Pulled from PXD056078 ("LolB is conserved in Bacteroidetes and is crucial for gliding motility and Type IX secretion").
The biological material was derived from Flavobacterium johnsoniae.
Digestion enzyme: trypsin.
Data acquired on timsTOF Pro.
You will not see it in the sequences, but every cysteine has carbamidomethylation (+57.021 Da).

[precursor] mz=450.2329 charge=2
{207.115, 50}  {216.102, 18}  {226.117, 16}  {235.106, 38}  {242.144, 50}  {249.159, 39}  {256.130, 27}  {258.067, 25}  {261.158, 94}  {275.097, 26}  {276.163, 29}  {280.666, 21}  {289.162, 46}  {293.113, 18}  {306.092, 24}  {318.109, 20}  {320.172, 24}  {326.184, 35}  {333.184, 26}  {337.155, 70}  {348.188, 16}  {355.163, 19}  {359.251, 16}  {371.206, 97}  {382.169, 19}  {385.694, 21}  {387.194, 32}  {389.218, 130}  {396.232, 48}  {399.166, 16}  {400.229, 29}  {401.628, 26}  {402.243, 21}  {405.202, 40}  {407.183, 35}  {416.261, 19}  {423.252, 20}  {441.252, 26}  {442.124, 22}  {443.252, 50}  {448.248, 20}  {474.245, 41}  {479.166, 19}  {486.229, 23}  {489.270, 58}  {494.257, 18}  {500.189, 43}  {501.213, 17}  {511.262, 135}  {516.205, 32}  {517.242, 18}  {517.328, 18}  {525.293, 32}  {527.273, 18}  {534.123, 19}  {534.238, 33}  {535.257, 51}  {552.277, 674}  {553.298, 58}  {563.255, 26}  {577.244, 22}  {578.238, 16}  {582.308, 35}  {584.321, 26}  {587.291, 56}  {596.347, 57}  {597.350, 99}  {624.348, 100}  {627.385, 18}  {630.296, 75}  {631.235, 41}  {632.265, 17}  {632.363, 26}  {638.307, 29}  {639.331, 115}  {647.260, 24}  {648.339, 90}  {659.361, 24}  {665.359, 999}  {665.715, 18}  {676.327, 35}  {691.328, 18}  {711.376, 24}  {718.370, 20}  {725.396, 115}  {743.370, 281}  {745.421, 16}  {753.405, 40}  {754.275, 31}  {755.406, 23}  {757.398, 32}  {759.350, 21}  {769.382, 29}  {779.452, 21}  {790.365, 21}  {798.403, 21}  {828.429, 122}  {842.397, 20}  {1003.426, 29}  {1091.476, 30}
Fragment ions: y2 +NK = 261.158, y3 +Q = 389.218, y4 +Y = 552.277, y5 +L = 665.359, y5²⁺ = 333.184, y6 +Y = 828.429, b2 +AY = 235.106, b3 +L = 348.188, b4 +Y = 511.262, y3-H2O = 371.206, y4-NH3 = 535.257, y5-NH3 = 648.339, a2 = 207.115
Call: AYLYQNK
Conf.: confident
Elemental formula: C42H62N10O12
Calculated mass: 898.4549 Da
Matched intensity: 45%
Bonds covered: 5 of 6
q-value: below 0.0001
Precursor neutral mass: 898.451 Da